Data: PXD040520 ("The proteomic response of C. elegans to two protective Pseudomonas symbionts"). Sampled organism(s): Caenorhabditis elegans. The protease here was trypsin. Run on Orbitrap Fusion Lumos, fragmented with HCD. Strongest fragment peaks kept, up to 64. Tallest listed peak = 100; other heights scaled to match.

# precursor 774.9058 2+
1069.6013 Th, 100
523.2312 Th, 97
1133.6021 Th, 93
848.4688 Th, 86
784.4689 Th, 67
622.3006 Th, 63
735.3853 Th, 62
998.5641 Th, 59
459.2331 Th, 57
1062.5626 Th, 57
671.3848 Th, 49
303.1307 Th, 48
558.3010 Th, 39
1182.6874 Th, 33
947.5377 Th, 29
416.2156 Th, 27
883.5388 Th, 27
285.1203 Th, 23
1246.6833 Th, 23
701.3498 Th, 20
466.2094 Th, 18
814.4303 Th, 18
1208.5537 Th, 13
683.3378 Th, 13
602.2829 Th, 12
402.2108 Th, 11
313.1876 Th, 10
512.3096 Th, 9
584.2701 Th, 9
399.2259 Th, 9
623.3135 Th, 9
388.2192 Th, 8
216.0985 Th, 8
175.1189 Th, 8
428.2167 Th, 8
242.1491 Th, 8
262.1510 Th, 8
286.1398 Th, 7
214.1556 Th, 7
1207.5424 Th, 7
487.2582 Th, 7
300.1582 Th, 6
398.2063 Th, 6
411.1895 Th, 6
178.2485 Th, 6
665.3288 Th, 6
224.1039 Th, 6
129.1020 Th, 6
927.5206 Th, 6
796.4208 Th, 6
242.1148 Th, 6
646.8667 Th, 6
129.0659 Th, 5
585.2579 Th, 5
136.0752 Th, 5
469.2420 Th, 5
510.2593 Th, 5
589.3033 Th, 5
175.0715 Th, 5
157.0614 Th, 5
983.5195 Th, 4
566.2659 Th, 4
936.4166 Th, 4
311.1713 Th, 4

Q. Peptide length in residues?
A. The peptide has 15 residues.

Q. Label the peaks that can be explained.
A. 1069.6013 = y11-CH4SO | 523.2312 = y5 | 1133.6021 = y11 | 848.4688 = y8 | 784.4689 = y8-CH4SO | 622.3006 = y6 | 735.3853 = y7 | 998.5641 = y10-CH4SO | 459.2331 = y5-CH4SO | 1062.5626 = y10 | 671.3848 = y7-CH4SO | 303.1307 = b3 | 558.3010 = y11-H2O(2+) | 1182.6874 = y12-CH4SO | 947.5377 = y9 | 416.2156 = b4 | 883.5388 = y9-CH4SO | 285.1203 = b3-H2O | 1246.6833 = y12 | 701.3498 = b7 | 466.2094 = y4 | 814.4303 = b8 | 683.3378 = b7-H2O | 602.2829 = b6 | 402.2108 = y4-CH4SO | 313.1876 = internal QIA | 584.2701 = b6-H2O | 399.2259 = internal IADV | 388.2192 = a4 | 216.0985 = internal SQ | 175.1189 = y1 | 428.2167 = internal QIAD | 242.1491 = internal QI | 262.1510 = y2 | 286.1398 = internal ADV | 214.1556 = internal QI-CO | 487.2582 = b5 | 300.1582 = internal IAD | 398.2063 = b4-H2O | 927.5206 = b9 | 796.4208 = b8-H2O | 585.2579 = b6-NH3 | 469.2420 = b5-H2O | 175.0715 = b2 | 157.0614 = b2-H2O

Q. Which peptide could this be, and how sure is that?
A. SSQIADVLLVGGM(+15.99)SR (confidence 99%)